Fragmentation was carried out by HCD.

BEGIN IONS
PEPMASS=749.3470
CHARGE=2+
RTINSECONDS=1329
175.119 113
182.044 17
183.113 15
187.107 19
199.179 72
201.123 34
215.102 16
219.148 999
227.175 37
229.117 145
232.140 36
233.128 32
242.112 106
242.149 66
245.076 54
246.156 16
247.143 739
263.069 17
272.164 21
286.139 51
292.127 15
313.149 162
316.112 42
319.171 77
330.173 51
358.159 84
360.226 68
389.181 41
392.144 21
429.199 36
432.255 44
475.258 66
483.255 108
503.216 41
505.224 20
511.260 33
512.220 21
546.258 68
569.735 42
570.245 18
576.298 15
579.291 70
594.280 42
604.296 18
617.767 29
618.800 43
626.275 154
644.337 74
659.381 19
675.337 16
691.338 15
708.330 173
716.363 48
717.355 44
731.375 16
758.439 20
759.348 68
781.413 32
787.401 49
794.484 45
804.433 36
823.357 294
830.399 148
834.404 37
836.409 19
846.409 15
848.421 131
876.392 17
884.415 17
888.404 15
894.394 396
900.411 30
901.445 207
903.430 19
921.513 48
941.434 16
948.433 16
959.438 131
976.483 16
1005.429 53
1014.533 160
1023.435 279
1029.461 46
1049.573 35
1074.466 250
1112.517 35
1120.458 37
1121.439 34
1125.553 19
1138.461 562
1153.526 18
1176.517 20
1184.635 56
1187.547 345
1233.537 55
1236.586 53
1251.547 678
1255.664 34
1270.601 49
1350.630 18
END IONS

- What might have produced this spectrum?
  FVLDEADEM[+15.9949]LSRG (almost certain)

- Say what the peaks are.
  232.140 -> y2, 319.171 -> y3, 432.255 -> y4, 579.291 -> y5, 708.330 -> y6, 823.357 -> y7, 894.394 -> y8, 1023.435 -> y9, 512.220 -> y9^2, 1138.461 -> y10, 569.735 -> y10^2, 1251.547 -> y11, 626.275 -> y11^2, 247.143 -> b2, 360.226 -> b3, 475.258 -> b4, 604.296 -> b5, 675.337 -> b6, 644.337 -> y6-CH4SO, 830.399 -> y8-CH4SO, 876.392 -> y8-H2O, 959.438 -> y9-CH4SO, 1005.429 -> y9-H2O, 503.216 -> y9-H2O^2, 1074.466 -> y10-CH4SO, 1120.458 -> y10-H2O, 1121.439 -> y10-NH3, 1187.547 -> y11-CH4SO, 1233.537 -> y11-H2O, 594.280 -> y11-CH4SO^2, 617.767 -> y11-NH3^2, 219.148 -> a2, 576.298 -> a5, 183.113 -> internal LS-H2O, 201.123 -> internal LS, 229.117 -> internal LD, 245.076 -> internal DE, 316.112 -> internal DEA, 358.159 -> internal LDE, 429.199 -> internal LDEA

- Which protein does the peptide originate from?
  Eukaryotic initiation factor 4A-I (EIF4A1, P60842), residues 179 to 191; number of other genes with the same peptide: 1.

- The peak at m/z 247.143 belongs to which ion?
  The identity of the m/z 247.143 peak is b2: the first 2 residues (FV), charge 1+.

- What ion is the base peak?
  m/z 219.148 represents a2, namely the first 2 residues (FV), charge 1+, minus CO.

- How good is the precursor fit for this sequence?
  The deviation from the calculated m/z of 749.3481 is -1.5 ppm.